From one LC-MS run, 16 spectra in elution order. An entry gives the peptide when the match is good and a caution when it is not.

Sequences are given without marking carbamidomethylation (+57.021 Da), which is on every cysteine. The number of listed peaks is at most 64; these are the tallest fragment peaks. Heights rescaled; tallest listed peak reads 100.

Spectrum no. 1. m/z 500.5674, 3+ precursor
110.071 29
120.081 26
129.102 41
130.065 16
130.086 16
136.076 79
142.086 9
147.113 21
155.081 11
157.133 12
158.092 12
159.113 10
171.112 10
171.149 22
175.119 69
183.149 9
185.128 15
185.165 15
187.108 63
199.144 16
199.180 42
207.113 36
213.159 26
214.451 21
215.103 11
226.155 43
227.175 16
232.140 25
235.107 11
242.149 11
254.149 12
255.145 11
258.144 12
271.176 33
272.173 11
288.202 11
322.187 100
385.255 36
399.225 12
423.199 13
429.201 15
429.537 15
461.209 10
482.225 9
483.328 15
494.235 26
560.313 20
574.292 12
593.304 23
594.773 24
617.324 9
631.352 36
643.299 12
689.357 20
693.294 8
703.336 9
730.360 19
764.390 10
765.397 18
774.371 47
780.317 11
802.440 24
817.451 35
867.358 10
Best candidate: DVPGTGNEHVGDFR (99%)
Fragment assignments:
- imm(H), 110.071
- imm(F), 120.081
- y(1)-NH3+, 158.092
- y(1)+, 175.119
- a(2)+, 187.108
- b(2)+, 215.103
- internal-VPG, 254.149
- y(2)+, 322.187
- internal-EHVG, 423.199
- y(12)+++, 429.201
- y(12)+++ isotope, 429.537
- y(4)+, 494.235
- y(5)+, 593.304
- y(11)++, 594.773
- y(12)++, 643.299
- y(6)+, 730.360

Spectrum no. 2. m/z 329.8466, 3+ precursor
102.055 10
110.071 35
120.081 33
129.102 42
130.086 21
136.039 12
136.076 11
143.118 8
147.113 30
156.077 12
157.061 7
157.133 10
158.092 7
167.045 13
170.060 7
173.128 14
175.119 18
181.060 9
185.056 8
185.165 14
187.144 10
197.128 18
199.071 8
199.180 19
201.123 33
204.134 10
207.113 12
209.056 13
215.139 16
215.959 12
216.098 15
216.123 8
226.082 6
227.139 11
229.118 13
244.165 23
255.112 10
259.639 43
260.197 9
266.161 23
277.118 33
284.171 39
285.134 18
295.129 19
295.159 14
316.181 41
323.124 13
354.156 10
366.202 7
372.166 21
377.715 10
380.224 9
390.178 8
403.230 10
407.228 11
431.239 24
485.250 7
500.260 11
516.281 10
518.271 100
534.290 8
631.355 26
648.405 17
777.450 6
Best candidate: NEILSFHK (98%)
Fragment assignments:
- imm(E), 102.055
- imm(H), 110.071
- imm(F), 120.081
- y(1)-H2O+, 129.102
- y(1)-NH3+, 130.086
- y(1)+, 147.113
- a(2)+, 216.098
- y(3)++, 216.123
- b(2)-H2O+, 226.082
- y(4)++, 259.639
- y(2)-H2O+, 266.161
- y(2)+, 284.171
- y(5)++, 316.181
- internal-SFH-H2O, 354.156
- internal-SFH, 372.166
- y(3)+, 431.239
- internal-LSFH, 485.250
- y(4)-H2O+, 500.260
- y(4)+, 518.271
- y(5)+, 631.355

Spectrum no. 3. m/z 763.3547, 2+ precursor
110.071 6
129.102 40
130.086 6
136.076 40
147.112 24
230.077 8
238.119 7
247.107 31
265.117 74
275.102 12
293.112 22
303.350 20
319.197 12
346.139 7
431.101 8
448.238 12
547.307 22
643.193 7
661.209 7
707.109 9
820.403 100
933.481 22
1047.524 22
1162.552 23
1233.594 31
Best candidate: EYADNLGTDVETAK (99%)
Fragment assignments:
- y(1)-H2O+, 129.102
- y(1)-NH3+, 130.086
- imm(Y), 136.076
- y(1)+, 147.112
- internal-DN, 230.077
- a(2)+, 265.117
- b(2)-H2O+, 275.102
- b(2)+, 293.112
- y(3)+, 319.197
- b(3)-H2O+, 346.139
- y(4)+, 448.238
- y(5)+, 547.307
- y(8)+, 820.403
- y(9)+, 933.481
- y(10)+, 1047.524
- y(11)+, 1162.552
- y(12)+, 1233.594

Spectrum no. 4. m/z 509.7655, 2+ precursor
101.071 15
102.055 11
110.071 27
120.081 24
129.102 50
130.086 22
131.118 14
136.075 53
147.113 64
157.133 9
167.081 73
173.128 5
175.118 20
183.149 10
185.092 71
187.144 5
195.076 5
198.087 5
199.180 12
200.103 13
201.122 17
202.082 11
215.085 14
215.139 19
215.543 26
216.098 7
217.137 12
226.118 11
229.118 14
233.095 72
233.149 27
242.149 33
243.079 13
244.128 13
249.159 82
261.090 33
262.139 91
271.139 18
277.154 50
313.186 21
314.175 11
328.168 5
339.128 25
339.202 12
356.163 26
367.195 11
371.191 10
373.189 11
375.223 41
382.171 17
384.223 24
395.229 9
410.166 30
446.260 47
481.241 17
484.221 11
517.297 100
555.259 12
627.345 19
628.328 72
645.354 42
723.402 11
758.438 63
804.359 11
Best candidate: EMLQAAIDK (99%)
Fragment assignments:
- imm(Q), 101.071
- a(1)+, 102.055
- y(1)-H2O+, 129.102
- y(1)-NH3+, 130.086
- y(1)+, 147.113
- internal-QA, 200.103
- internal-ID-CO, 201.122
- internal-ID, 229.118
- a(2)+, 233.095
- internal-LQ, 242.149
- b(2)-H2O+, 243.079
- y(2)-H2O+, 244.128
- b(2)+, 261.090
- y(2)+, 262.139
- internal-QAA, 271.139
- internal-LQA, 313.186
- y(6)-H2O++, 314.175
- b(3)-H2O+, 356.163
- internal-AAID, 371.191
- internal-MLQ, 373.189
- y(3)+, 375.223
- internal-LQAA, 384.223
- y(4)+, 446.260
- b(4)-H2O+, 484.221
- y(5)+, 517.297
- b(5)-H2O+, 555.259
- y(6)-H2O+, 627.345
- y(6)-NH3+, 628.328
- y(6)+, 645.354
- y(7)+, 758.438

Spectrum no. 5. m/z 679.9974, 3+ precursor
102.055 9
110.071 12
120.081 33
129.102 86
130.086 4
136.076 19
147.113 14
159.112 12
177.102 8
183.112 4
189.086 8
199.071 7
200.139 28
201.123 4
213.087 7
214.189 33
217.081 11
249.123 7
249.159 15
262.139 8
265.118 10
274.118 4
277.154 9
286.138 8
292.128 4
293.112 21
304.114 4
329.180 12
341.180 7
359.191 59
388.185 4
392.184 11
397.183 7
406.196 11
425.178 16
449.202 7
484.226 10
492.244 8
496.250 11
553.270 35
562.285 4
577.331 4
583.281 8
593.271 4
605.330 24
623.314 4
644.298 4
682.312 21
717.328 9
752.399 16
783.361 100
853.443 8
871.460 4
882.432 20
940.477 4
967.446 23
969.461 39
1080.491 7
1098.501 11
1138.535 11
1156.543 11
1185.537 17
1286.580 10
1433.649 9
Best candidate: AKEYIFTSESVTEGHPDK (99%)
Fragment assignments:
- imm(E), 102.055
- imm(H), 110.071
- imm(F), 120.081
- y(1)-H2O+, 129.102
- y(1)-NH3+, 130.086
- imm(Y), 136.076
- y(1)+, 147.113
- b(2)-NH3+, 183.112
- internal-TS, 189.086
- internal-SE-H2O, 199.071
- b(2)+, 200.139
- internal-VT, 201.123
- internal-PD, 213.087
- internal-SE, 217.081
- internal-FT, 249.123
- internal-YI-CO, 249.159
- y(2)+, 262.139
- internal-EY-CO, 265.118
- internal-YI, 277.154
- internal-EY, 293.112
- internal-SES, 304.114
- b(3)+, 329.180
- y(3)-H2O+, 341.180
- y(3)+, 359.191
- internal-EYI-H2O, 388.185
- y(7)++, 392.184
- internal-EYI, 406.196
- internal-TEGH, 425.178
- b(4)+, 492.244
- y(4)+, 496.250
- y(5)+, 553.270
- a(5)+, 577.331
- y(11)++, 593.271
- b(5)+, 605.330
- y(6)+, 682.312
- y(13)++, 717.328
- b(6)+, 752.399
- y(7)+, 783.361
- b(7)+, 853.443
- y(8)+, 882.432
- b(8)+, 940.477
- y(9)+, 969.461
- y(10)-H2O+, 1080.491
- y(10)+, 1098.501
- b(10)-H2O+, 1138.535
- b(10)+, 1156.543
- y(11)+, 1185.537
- y(12)+, 1286.580
- y(13)+, 1433.649

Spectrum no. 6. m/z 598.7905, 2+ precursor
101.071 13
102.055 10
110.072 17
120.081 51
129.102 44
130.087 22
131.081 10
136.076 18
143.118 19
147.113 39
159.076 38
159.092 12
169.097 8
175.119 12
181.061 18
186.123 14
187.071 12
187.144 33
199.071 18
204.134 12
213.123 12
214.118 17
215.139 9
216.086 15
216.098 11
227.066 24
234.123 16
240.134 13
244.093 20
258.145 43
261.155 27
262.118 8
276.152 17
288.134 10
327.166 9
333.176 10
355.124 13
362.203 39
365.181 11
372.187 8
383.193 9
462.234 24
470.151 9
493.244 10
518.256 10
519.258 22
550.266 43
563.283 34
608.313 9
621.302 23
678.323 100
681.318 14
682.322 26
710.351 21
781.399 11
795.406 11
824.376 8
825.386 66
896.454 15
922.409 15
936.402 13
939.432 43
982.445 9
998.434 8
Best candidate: TGVNFGAGMTGGK (99%)
Fragment assignments:
- imm(F), 120.081
- y(1)-H2O+, 129.102
- y(1)-NH3+, 130.087
- a(2)+, 131.081
- y(1)+, 147.113
- b(2)+, 159.076
- y(2)-H2O+, 186.123
- y(2)+, 204.134
- internal-VN, 214.118
- internal-TGG, 216.098
- internal-NF-CO, 234.123
- b(3)-H2O+, 240.134
- b(3)+, 258.145
- y(3)+, 261.155
- internal-NF, 262.118
- y(4)+, 362.203
- b(4)+, 372.187
- y(5)+, 493.244
- b(5)+, 519.258
- y(6)+, 550.266
- y(7)+, 621.302
- y(8)+, 678.323
- y(9)+, 825.386
- y(10)-NH3+, 922.409
- y(10)+, 939.432

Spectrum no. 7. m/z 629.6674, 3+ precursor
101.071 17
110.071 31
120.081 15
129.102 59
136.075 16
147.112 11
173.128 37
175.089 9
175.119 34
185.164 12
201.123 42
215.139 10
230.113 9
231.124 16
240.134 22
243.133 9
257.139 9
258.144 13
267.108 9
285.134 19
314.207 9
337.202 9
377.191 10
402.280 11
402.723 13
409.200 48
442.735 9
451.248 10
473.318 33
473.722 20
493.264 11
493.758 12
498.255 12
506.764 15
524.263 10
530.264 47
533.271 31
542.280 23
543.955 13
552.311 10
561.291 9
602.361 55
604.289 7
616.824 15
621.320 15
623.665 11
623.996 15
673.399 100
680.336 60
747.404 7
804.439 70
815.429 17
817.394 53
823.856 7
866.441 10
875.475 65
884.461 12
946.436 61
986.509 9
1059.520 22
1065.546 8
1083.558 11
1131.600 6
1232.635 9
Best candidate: EKHFITGAQAMAEAVKR (99%)
Fragment assignments:
- imm(Q), 101.071
- imm(H), 110.071
- imm(F), 120.081
- y(1)+, 175.119
- internal-IT, 215.139
- internal-TGA, 230.113
- b(2)-H2O+, 240.134
- internal-HF-CO, 257.139
- b(2)+, 258.144
- internal-HF, 285.134
- y(6)++, 337.202
- b(3)-H2O+, 377.191
- y(3)+, 402.280
- y(7)++, 402.723
- b(8)++, 442.735
- y(4)+, 473.318
- y(9)-H2O++, 493.264
- y(9)-NH3++, 493.758
- b(9)-NH3++, 498.255
- b(9)++, 506.764
- b(4)-H2O+, 524.263
- b(10)-H2O++, 533.271
- y(15)+++, 543.955
- y(5)+, 602.361
- y(12)++, 616.824
- p-H2O+++, 623.665
- p-NH3+++, 623.996
- y(6)+, 673.399
- y(7)+, 804.439
- y(15)++, 815.429
- b(8)-H2O+, 866.441
- y(8)+, 875.475
- b(8)+, 884.461
- y(9)-NH3+, 986.509
- b(10)-H2O+, 1065.546
- b(10)+, 1083.558
- y(11)+, 1131.600
- y(12)+, 1232.635

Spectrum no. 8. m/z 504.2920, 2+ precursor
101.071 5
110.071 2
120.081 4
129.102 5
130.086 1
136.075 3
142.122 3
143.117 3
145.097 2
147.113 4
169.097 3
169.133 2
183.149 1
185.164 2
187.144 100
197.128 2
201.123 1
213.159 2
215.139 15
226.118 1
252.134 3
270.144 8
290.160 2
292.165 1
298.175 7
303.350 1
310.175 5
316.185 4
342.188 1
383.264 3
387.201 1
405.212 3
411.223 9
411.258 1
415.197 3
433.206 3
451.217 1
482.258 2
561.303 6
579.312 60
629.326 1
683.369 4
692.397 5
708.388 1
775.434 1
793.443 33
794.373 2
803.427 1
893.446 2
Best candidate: TITIPATYK (99%)
Fragment assignments:
- y(1)-H2O+, 129.102
- y(1)-NH3+, 130.086
- imm(Y), 136.075
- y(1)+, 147.113
- internal-PA, 169.097
- a(2)+, 187.144
- b(2)-H2O+, 197.128
- b(2)+, 215.139
- internal-PAT-H2O, 252.134
- internal-PAT, 270.144
- y(5)++, 290.160
- y(2)-H2O+, 292.165
- b(3)-H2O+, 298.175
- y(2)+, 310.175
- b(3)+, 316.185
- y(3)+, 411.223
- b(4)-H2O+, 411.258
- internal-PATY, 433.206
- y(4)+, 482.258
- y(5)-H2O+, 561.303
- y(5)+, 579.312
- y(6)+, 692.397
- y(7)-H2O+, 775.434
- y(7)+, 793.443

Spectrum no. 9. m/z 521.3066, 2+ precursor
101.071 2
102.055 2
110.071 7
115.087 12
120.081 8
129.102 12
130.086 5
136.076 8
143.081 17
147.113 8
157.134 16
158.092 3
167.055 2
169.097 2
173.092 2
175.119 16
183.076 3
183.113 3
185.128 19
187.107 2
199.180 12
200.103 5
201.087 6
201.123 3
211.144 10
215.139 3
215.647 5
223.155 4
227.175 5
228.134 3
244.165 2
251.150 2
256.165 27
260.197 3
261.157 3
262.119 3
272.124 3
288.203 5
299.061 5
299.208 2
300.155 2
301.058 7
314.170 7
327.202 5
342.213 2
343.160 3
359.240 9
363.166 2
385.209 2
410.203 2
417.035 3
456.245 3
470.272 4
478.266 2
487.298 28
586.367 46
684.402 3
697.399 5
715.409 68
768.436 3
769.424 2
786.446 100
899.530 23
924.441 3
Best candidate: AALAEVQALR (99%)
Fragment assignments:
- imm(Q), 101.071
- imm(E), 102.055
- a(2)+, 115.087
- b(2)+, 143.081
- internal-AL-CO, 157.134
- y(1)-NH3+, 158.092
- internal-AE-CO, 173.092
- y(1)+, 175.119
- internal-AE-H2O, 183.076
- internal-AL, 185.128
- internal-QA, 200.103
- internal-AE, 201.087
- internal-VQ, 228.134
- b(3)+, 256.165
- y(2)+, 288.203
- a(4)+, 299.208
- internal-AEV, 300.155
- internal-LAE, 314.170
- b(4)+, 327.202
- y(3)-NH3+, 342.213
- y(3)+, 359.240
- internal-ALAE, 385.209
- b(5)+, 456.245
- y(4)-NH3+, 470.272
- y(4)+, 487.298
- y(5)+, 586.367
- y(6)-H2O+, 697.399
- y(6)+, 715.409
- y(7)-H2O+, 768.436
- y(7)-NH3+, 769.424
- y(7)+, 786.446
- y(8)+, 899.530

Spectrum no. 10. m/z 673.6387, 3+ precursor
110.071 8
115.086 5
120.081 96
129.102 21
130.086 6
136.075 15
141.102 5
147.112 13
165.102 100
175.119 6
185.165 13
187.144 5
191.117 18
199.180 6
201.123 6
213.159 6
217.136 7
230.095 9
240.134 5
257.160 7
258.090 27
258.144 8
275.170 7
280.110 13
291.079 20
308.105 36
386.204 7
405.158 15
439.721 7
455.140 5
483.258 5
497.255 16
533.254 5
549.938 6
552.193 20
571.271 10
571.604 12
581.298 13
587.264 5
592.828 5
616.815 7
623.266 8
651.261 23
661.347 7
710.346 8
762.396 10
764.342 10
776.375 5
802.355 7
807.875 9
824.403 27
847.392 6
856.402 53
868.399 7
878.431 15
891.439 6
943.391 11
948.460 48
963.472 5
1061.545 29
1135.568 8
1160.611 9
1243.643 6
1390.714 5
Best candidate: FCPCFM[Oxidation]VIGETKEEQK (99%)
Fragment assignments:
- imm(F), 120.081
- y(1)-H2O+, 129.102
- y(1)-NH3+, 130.086
- y(1)+, 147.112
- internal-VI-CO, 185.165
- internal-VI, 213.159
- internal-CP-CO, 230.095
- y(2)-H2O+, 257.160
- internal-CP, 258.090
- y(2)-NH3+, 258.144
- y(2)+, 275.170
- a(2)+, 280.110
- b(2)+, 308.105
- y(3)-H2O+, 386.204
- b(3)+, 405.158
- internal-CFM[Oxidation], 455.140
- y(4)+, 533.254
- internal-PCFM[Oxidation], 552.193
- y(14)+++, 571.271
- y(14)+++ isotope, 571.604
- internal-PCFM[Oxidation]V, 651.261
- y(5)+, 661.347
- y(6)+, 762.396
- internal-PCFM[Oxidation]VI, 764.342
- y(13)++, 807.875
- y(14)-CH4SO++, 824.403
- y(14)-H2O++, 847.392
- y(14)++, 856.402
- y(7)+, 891.439
- y(8)+, 948.460
- y(9)+, 1061.545
- y(10)+, 1160.611
- y(11)-CH4SO+, 1243.643
- y(12)-CH4SO+, 1390.714

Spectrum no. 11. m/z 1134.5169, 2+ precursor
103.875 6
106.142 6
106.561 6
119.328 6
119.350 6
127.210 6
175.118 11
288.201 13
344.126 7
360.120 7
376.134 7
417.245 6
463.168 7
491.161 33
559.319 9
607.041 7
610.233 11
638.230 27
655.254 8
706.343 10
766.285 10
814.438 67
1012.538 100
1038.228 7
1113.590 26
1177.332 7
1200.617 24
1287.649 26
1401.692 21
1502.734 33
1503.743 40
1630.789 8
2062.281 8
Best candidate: DPM[Oxidation]MFQTNSATP[Oxidation]TPSAAAEIR (50%); DPMM[Oxidation]FQTNSATP[Oxidation]TPSAAAEIR (45%)
Fragment assignments for the leading candidate:
- y(1)+, 175.118
- y(2)+, 288.201
- b(3)+, 360.120
- internal-PM[Oxidation]M, 376.134
- y(3)+, 417.245
- a(4)+, 463.168
- b(4)+, 491.161
- y(5)+, 559.319
- a(5)+, 610.233
- b(5)+, 638.230
- b(6)+, 766.285
- y(8)+, 814.438
- y(12)+, 1200.617
- y(13)+, 1287.649
- y(14)+, 1401.692
- y(15)+, 1502.734
- y(15)+ isotope, 1503.743
- y(16)+, 1630.789

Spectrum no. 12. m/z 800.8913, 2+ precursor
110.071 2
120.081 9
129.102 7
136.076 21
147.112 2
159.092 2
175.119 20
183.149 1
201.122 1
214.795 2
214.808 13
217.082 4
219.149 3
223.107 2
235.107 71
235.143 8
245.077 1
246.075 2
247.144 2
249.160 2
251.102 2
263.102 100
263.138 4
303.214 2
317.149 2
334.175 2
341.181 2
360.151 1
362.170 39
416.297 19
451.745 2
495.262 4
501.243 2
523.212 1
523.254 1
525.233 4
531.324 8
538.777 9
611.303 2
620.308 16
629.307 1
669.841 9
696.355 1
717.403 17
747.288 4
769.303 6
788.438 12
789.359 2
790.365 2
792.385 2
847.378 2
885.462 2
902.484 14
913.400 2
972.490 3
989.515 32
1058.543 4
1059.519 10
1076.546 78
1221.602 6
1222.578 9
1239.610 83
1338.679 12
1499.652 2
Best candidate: DFVYSSNAWDLKR (99%)
Fragment assignments:
- imm(F), 120.081
- imm(Y), 136.076
- imm(W), 159.092
- y(1)+, 175.119
- internal-FV-CO, 219.149
- internal-YS-CO, 223.107
- a(2)+, 235.107
- internal-VY-CO, 235.143
- internal-FV, 247.144
- internal-YS, 251.102
- b(2)+, 263.102
- internal-VY, 263.138
- y(2)+, 303.214
- a(3)+, 334.175
- internal-SSNA, 360.151
- b(3)+, 362.170
- y(3)+, 416.297
- y(7)++, 451.745
- y(8)++, 495.262
- b(4)+, 525.233
- y(4)+, 531.324
- y(9)++, 538.777
- y(10)-H2O++, 611.303
- y(10)++, 620.308
- y(11)++, 669.841
- y(5)+, 717.403
- y(6)+, 788.438
- y(7)-NH3+, 885.462
- y(7)+, 902.484
- y(8)-NH3+, 972.490
- y(8)+, 989.515
- y(9)-H2O+, 1058.543
- y(9)-NH3+, 1059.519
- y(9)+, 1076.546
- y(10)-H2O+, 1221.602
- y(10)-NH3+, 1222.578
- y(10)+, 1239.610
- y(11)+, 1338.679

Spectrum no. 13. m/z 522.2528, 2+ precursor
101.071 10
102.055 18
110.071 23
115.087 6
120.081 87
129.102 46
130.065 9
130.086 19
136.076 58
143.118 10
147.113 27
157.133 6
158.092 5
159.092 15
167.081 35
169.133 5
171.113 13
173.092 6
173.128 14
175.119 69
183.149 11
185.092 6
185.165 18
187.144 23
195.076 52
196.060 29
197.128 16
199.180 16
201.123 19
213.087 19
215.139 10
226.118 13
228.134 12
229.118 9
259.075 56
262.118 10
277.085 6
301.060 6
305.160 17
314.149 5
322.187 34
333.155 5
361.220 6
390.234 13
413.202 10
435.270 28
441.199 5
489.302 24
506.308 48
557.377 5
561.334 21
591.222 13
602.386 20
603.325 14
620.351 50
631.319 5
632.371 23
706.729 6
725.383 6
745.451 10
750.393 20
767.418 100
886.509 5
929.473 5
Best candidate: EM[Oxidation]FNALFR (99%)
Fragment assignments:
- a(1)+, 102.055
- imm(F), 120.081
- y(1)-NH3+, 158.092
- y(1)+, 175.119
- b(2)-CH4SO+, 213.087
- b(2)-H2O+, 259.075
- internal-FN, 262.118
- b(2)+, 277.085
- y(2)-NH3+, 305.160
- y(2)+, 322.187
- internal-FNA, 333.155
- y(3)+, 435.270
- y(4)+, 506.308
- b(5)-H2O+, 591.222
- y(5)-NH3+, 603.325
- y(5)+, 620.351
- y(6)-NH3+, 750.393
- y(6)+, 767.418

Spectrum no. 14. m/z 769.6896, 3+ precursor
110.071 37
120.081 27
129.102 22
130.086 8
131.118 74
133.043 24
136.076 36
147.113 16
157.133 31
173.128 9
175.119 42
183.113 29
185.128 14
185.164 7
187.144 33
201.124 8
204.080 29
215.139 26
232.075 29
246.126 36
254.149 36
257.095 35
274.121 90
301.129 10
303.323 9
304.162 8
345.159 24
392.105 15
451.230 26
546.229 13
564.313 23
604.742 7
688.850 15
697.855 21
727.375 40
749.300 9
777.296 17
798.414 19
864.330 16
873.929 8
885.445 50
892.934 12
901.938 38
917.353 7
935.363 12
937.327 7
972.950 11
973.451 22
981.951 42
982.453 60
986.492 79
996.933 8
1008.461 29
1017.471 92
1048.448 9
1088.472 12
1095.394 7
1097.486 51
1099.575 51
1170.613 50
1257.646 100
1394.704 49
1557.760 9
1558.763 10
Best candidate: ICACGTSYHSALTASYLFER (95%)
Fragment assignments:
- imm(H), 110.071
- imm(F), 120.081
- imm(C(cam)), 133.043
- imm(Y), 136.076
- internal-AL-CO, 157.133
- y(1)+, 175.119
- internal-AL, 185.128
- internal-LT-CO, 187.144
- internal-CA-CO, 204.080
- internal-LT, 215.139
- internal-CA, 232.075
- a(2)+, 246.126
- b(2)+, 274.121
- internal-YH, 301.129
- y(2)+, 304.162
- b(3)+, 345.159
- internal-CAC, 392.105
- y(3)+, 451.230
- y(4)+, 564.313
- b(11)++, 604.742
- y(12)-H2O++, 688.850
- y(12)++, 697.855
- y(5)+, 727.375
- y(7)+, 885.445
- y(16)-H2O++, 892.934
- y(16)++, 901.938
- y(17)-H2O++, 972.950
- y(17)-H2O++ isotope, 973.451
- y(17)++, 981.951
- y(17)++ isotope, 982.453
- y(8)+, 986.492
- y(18)-H2O++, 1008.461
- y(18)++, 1017.471
- y(19)-H2O++, 1088.472
- y(19)++, 1097.486
- y(9)+, 1099.575
- y(10)+, 1170.613
- y(11)+, 1257.646
- y(12)+, 1394.704
- y(13)+, 1557.760
- y(13)+ isotope, 1558.763

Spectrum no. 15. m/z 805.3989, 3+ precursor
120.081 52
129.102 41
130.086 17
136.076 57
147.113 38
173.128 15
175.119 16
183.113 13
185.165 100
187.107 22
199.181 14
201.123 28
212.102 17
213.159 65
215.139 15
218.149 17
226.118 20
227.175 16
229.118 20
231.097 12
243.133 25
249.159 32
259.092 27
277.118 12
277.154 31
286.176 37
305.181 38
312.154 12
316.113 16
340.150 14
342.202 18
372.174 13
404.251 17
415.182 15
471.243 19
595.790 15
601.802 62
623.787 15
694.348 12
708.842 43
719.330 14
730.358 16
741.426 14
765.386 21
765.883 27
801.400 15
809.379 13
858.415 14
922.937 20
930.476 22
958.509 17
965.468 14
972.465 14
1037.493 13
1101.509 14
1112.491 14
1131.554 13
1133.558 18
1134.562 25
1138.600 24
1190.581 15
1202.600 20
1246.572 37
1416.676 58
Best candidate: VLEEVEDAIGIDCTEHSLVSAK (55%); VLEEVEDAIGLDCTEHSLVSAK (45%)
Fragment assignments for the leading candidate:
- y(1)-H2O+, 129.102
- y(1)-NH3+, 130.086
- y(1)+, 147.113
- a(2)+, 185.165
- internal-VS, 187.107
- y(2)-NH3+, 201.123
- b(2)+, 213.159
- internal-LE-CO, 215.139
- y(2)+, 218.149
- internal-EV, 229.118
- internal-TE, 231.097
- internal-LE, 243.133
- internal-EE, 259.092
- y(3)+, 305.181
- internal-EDA, 316.113
- b(3)+, 342.202
- internal-LEE, 372.174
- y(4)+, 404.251
- internal-VEDA, 415.182
- b(4)+, 471.243
- y(11)++, 623.787
- y(13)++, 708.842
- y(7)+, 741.426
- y(14)++, 765.386
- y(14)++ isotope, 765.883
- y(16)++, 858.415
- y(17)++, 922.937
- y(18)++, 972.465
- y(20)++, 1101.509
- y(10)+, 1131.554
- y(11)+, 1246.572
- y(13)+, 1416.676

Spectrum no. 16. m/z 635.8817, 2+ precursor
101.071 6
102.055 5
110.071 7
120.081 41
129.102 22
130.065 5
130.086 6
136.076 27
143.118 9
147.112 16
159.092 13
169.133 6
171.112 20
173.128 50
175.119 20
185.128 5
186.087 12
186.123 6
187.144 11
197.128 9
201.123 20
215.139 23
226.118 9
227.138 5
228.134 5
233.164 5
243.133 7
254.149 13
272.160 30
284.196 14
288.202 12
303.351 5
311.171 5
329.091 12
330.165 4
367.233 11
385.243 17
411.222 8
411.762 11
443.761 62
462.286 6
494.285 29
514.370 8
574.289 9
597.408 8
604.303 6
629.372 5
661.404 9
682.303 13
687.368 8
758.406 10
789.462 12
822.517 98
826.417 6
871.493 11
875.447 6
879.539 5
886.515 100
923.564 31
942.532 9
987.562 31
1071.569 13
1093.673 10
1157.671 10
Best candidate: IGITPQM[Oxidation]LILR (99%)
Fragment assignments:
- imm(Q), 101.071
- a(2)+, 143.118
- b(2)+, 171.112
- y(1)+, 175.119
- internal-GIT-H2O, 254.149
- internal-GIT, 272.160
- b(3)+, 284.196
- y(2)+, 288.202
- b(4)-H2O+, 367.233
- b(4)+, 385.243
- y(7)-CH4SO++, 411.762
- y(7)++, 443.761
- y(8)-CH4SO++, 462.286
- y(8)++, 494.285
- y(4)+, 514.370
- y(5)-CH4SO+, 597.408
- y(5)+, 661.404
- y(6)+, 789.462
- y(7)-CH4SO+, 822.517
- y(7)+, 886.515
- y(8)-CH4SO+, 923.564
- y(8)+, 987.562
- y(10)-CH4SO+, 1093.673
- y(10)+, 1157.671

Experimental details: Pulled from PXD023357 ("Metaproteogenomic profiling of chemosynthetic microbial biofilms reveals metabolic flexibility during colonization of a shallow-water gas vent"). Metaproteogenomic study of filamentous chemosynthetic microbial biofilms at a shallow-water CO2/H2S gas vent, comparing a young biofilm (grown 4 days on glass slides) with an established filament community on rocks. One sample of each stage was analysed by label-free metaproteomics, with metagenomes used for protein identification. Sample conditions: organism: microbial mat metagenome (Epsilon- and Gammaproteobacteria); material: filamentous microbial biofilm; setting: shallow-water marine gas vent, about 3 m depth; extract: total protein, Laemmli buffer and urea, in-gel trypsin digest; method: label-free nanoLC-MS/MS, C18, Q Exactive HF, data-dependent acquisition. Enzyme: trypsin.